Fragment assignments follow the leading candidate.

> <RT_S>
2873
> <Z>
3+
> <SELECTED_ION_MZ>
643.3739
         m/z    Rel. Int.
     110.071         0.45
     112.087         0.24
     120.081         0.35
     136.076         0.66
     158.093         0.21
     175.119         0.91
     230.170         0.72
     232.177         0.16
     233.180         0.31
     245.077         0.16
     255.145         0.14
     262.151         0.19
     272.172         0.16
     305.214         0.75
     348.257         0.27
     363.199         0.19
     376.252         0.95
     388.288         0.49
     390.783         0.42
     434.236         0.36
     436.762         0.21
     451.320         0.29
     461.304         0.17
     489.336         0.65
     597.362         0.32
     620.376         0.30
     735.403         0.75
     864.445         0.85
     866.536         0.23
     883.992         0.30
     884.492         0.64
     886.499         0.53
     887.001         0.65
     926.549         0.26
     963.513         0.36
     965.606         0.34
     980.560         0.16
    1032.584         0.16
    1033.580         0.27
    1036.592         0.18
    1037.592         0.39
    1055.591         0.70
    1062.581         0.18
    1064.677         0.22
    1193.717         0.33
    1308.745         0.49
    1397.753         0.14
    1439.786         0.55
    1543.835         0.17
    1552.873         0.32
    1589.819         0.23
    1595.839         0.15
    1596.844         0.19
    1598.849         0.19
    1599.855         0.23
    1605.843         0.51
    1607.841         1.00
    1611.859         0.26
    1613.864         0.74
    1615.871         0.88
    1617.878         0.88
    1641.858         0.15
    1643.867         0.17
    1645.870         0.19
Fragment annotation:
y1 +R 175.119
y2 +S 262.151
y3 +T 363.199
y4 +A 434.236
y5 +K[TMTpro] 866.536
y6 +V 965.606
y7 +V 1064.677
y8 +E 1193.717
y8++ 597.362
y9 +D 1308.745
y10 +M 1439.786
y11 +L 1552.873
b1 +[TMTpro]-A 376.252
b2 +L 489.336
b3 +M 620.376
b4 +D 735.403
b5 +E 864.445
b6 +V 963.513
b7 +V 1062.581
y1-NH3 158.093
a1 348.257
immonium R-NH3 112.087
whole tag 305.214
Peptide: [TMTpro]-ALMDEVVK[TMTpro]ATSR
Confidence: confident, 99%
Other contenders: n/a
Modified residues: a TMTpro tag on the N-terminus and a TMTpro tag on K8
Chemical formula: C71[13C]14H148N18[15N]4O25S
Calculated monoisotopic mass: 1927.1058 Da
Backbone bonds with an ion: 11 of 11
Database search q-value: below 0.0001
From protein: Phosphoglycerate kinase 1 (PGK1, P00558)
Residues: 354-365
Observed mass: 1927.100 Da
Residues the ladder does not order: none

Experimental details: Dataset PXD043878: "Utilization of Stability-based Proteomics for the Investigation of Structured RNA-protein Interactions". Sample: Homo sapiens. Recorded for this sample: strain: LNCaP; material: nuclear lysate. The sample was digested using trypsin. Setup: Orbitrap Exploris 480, HCD.